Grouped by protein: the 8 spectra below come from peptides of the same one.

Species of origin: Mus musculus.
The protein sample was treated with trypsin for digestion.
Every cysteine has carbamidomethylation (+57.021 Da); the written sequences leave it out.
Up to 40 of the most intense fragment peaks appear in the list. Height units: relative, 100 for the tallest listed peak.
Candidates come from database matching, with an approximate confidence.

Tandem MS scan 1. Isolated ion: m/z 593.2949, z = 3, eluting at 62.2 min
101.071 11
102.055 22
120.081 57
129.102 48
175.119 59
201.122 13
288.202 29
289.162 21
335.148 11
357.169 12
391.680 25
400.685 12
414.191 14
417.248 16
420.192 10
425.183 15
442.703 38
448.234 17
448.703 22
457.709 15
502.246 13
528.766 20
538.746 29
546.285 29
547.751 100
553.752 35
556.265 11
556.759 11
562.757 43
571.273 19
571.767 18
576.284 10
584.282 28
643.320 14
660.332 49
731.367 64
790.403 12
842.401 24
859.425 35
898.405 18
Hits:
1. IKTEGNFEQANEELR	0.98
Assigned peaks: imm Q = 101.071, imm E = 102.055, imm F = 120.081, y(1) = 175.119, y(2) = 288.202, y(3) = 417.248, y(4) = 546.285, y(5) = 660.332, y(6) = 731.367, b(7) = 790.403, y(7)-NH3 = 842.401, y(7) = 859.425

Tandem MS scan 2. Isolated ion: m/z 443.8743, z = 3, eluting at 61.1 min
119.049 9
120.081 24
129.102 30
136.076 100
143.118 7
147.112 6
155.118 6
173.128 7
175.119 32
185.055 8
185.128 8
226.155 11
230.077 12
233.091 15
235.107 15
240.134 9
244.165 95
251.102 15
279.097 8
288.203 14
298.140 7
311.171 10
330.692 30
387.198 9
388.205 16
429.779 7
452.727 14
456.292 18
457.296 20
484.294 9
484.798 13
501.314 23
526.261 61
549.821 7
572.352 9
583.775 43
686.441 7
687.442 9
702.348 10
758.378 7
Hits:
1. YDFEDTEVRR	0.99
Assigned peaks: imm F = 120.081, imm Y = 136.076, y(1) = 175.119, a(2) = 251.102, b(2) = 279.097, y(5)²⁺ = 330.692, y(6)²⁺ = 388.205, y(7)²⁺ = 452.727, y(8)²⁺ = 526.261, y(9)²⁺ = 583.775, y(6)-NH3 = 758.378

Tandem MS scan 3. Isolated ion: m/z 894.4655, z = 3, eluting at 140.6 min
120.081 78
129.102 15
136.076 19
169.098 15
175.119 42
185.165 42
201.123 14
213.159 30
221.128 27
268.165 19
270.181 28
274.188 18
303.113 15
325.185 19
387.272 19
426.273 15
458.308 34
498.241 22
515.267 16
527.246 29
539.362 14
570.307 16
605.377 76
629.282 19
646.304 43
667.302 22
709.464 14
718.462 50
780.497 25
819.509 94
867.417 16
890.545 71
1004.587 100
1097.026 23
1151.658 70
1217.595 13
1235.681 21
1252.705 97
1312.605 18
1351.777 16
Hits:
1. LVGMNMPLNSDGTVTFNATLFALVR	0.99
Assigned peaks: imm F = 120.081, y(1) = 175.119, a(2) = 185.165, TV internal = 201.123, b(2) = 213.159, b(3) = 270.181, y(2) = 274.188, GMN internal = 303.113, PLN internal = 325.185, y(3) = 387.272, y(4) = 458.308, b(5)-NH3 = 498.241, b(5) = 515.267, PLNSD internal = 527.246, y(5) = 605.377, b(6)-NH3 = 629.282, b(6) = 646.304, y(6) = 718.462, y(7) = 819.509, y(8) = 890.545, y(9) = 1004.587, y(10) = 1151.658, y(11)-NH3 = 1235.681, y(11) = 1252.705, b(13)-H2O = 1312.605, y(12) = 1351.777

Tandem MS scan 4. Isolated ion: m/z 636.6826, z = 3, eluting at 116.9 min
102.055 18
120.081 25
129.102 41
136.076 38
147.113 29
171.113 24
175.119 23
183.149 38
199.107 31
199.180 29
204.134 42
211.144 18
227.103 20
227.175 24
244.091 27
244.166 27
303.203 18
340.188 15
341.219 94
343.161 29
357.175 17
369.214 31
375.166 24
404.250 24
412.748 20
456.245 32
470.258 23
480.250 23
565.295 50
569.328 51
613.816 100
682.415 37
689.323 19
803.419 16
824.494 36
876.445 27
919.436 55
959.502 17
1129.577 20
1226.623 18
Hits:
1. LLDQVIPPIGDDEVTVGK	0.99
Assigned peaks: imm E = 102.055, y(1)-H2O = 129.102, y(1) = 147.113, IG internal = 171.113, IP-CO internal = 183.149, a(2) = 199.180, y(2) = 204.134, IP internal = 211.144, b(2) = 227.175, DQ internal = 244.091, y(3) = 303.203, QVI internal = 341.219, DQV internal = 343.161, LDQ internal = 357.175, y(4) = 404.250, LDQV internal = 456.245, b(4) = 470.258, y(11)²⁺ = 565.295, b(5) = 569.328, y(12)²⁺ = 613.816, b(6) = 682.415, y(9) = 919.436, y(11) = 1129.577, y(12) = 1226.623

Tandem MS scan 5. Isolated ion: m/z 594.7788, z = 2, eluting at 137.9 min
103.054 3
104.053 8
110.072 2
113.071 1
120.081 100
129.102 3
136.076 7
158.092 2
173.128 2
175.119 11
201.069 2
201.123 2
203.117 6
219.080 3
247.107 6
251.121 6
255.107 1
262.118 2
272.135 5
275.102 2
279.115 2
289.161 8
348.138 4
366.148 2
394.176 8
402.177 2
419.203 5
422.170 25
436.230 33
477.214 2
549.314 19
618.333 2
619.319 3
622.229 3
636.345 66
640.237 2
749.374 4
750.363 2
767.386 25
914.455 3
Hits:
1. [Gln->pyro-Glu]-QYFMSIFNR	0.99
Assigned peaks: imm M = 104.053, imm F = 120.081, imm Y = 136.076, y(1)-NH3 = 158.092, SI-CO internal = 173.128, y(1) = 175.119, MS-H2O internal = 201.069, SI internal = 201.123, MS internal = 219.080, a(2) = 247.107, FM-CO internal = 251.121, FN internal = 262.118, y(2)-NH3 = 272.135, b(2) = 275.102, FM internal = 279.115, y(2) = 289.161, FMS-H2O internal = 348.138, FMS internal = 366.148, a(3) = 394.176, y(3)-NH3 = 419.203, b(3) = 422.170, y(3) = 436.230, y(4) = 549.314, y(5)-H2O = 618.333, y(5)-NH3 = 619.319, b(5)-H2O = 622.229, y(5) = 636.345, b(5) = 640.237, y(6)-H2O = 749.374, y(6)-NH3 = 750.363, y(6) = 767.386, y(7) = 914.455

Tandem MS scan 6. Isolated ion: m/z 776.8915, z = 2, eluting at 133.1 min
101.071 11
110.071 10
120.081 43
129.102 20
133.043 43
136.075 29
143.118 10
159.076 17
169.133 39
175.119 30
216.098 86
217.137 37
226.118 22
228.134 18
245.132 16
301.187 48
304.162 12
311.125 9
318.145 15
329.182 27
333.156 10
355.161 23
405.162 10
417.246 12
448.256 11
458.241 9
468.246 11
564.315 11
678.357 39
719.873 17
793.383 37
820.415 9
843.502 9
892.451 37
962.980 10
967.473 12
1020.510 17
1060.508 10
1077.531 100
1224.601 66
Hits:
1. TGGLFGQVDNFLER	0.99
Assigned peaks: imm Q = 101.071, imm F = 120.081, b(2) = 159.076, y(1) = 175.119, b(3) = 216.098, QV internal = 228.134, a(4) = 301.187, y(2) = 304.162, b(4) = 329.182, FGQ internal = 333.156, y(3) = 417.246, b(5)-H2O = 458.241, y(4) = 564.315, y(5) = 678.357, y(6) = 793.383, y(7) = 892.451, y(8) = 1020.510, y(9)-NH3 = 1060.508, y(9) = 1077.531, y(10) = 1224.601

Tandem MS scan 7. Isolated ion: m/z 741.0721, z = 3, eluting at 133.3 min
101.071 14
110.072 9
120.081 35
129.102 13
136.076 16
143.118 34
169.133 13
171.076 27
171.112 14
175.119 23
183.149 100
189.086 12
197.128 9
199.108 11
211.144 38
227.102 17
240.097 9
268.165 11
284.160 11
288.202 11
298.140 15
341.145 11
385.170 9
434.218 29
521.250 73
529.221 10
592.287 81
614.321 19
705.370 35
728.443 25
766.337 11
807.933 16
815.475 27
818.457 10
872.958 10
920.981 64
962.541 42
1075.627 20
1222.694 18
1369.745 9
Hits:
1. AVPIPEASSFFIFSPTNKIR	0.99
Assigned peaks: imm F = 120.081, a(2) = 143.118, b(2) = 171.112, y(1) = 175.119, b(3) = 268.165, y(2) = 288.202, PEA internal = 298.140, PEAS internal = 385.170, y(6) = 728.443, y(14)²⁺ = 807.933, y(7) = 815.475, y(16)²⁺ = 920.981, y(8) = 962.541, y(9) = 1075.627, y(10) = 1222.694

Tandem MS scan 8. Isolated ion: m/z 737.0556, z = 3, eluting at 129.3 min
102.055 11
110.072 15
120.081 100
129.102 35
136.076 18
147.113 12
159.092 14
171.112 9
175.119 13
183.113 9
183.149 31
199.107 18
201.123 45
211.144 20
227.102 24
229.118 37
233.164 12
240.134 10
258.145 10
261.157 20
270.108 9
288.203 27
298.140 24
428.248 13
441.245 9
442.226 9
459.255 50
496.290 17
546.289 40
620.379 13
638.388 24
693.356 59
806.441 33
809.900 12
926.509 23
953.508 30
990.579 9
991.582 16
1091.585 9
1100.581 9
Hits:
1. EKAVPIPEASSFFIFSPTNK	0.99
Assigned peaks: a(1) = 102.055, imm F = 120.081, y(1)-H2O = 129.102, y(1) = 147.113, AV internal = 171.112, PI-CO internal = 183.149, PT internal = 199.107, PI internal = 211.144, PE internal = 227.102, b(2)-H2O = 240.134, b(2) = 258.145, y(2) = 261.157, PEA internal = 298.140, b(4) = 428.248, y(4)-H2O = 441.245, y(4)-NH3 = 442.226, y(4) = 459.255, y(5) = 546.289, b(6)-H2O = 620.379, b(6) = 638.388, y(6) = 693.356, y(7) = 806.441, y(8) = 953.508, b(11)-H2O = 1091.585, y(9) = 1100.581

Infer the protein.
Voltage-dependent L-type calcium channel subunit alpha-1S (Cacna1s, Q02789).